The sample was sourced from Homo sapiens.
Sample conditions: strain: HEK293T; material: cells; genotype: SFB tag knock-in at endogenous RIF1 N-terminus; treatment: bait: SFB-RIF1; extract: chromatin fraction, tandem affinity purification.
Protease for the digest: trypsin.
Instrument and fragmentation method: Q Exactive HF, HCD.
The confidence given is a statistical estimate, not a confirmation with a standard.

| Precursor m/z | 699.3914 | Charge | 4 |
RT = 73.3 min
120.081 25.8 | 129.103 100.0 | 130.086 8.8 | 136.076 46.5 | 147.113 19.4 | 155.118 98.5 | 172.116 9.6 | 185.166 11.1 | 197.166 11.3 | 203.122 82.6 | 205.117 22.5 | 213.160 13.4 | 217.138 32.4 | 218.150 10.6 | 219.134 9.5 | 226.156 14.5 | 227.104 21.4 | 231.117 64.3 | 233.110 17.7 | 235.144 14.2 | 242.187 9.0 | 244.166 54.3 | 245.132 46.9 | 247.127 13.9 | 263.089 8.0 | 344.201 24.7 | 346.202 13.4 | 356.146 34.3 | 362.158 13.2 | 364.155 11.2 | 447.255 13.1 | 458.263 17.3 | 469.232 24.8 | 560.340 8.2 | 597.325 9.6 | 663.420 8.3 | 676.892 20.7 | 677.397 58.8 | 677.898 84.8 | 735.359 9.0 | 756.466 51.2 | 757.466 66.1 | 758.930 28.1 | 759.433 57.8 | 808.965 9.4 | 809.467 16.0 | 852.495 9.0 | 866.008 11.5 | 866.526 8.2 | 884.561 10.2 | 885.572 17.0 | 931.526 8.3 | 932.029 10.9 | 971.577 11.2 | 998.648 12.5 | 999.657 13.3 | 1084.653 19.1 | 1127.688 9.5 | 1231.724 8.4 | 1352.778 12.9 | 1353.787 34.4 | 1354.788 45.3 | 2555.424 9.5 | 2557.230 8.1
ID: KIFATLTRPLALFYEN(+0.98)SKLDEVPK (toss-up)
Neutral mass: 2793.536 Da
Peak identities: immonium F (120.081); y1-H2O (129.103); y1-NH3 (130.086); immonium Y (136.076); y1 (147.113); y2-H2O (226.156); b2 (242.187); y2 (244.166); y8++ (458.263); b12++ (663.420); y12++ (735.359); b7-H2O (757.466)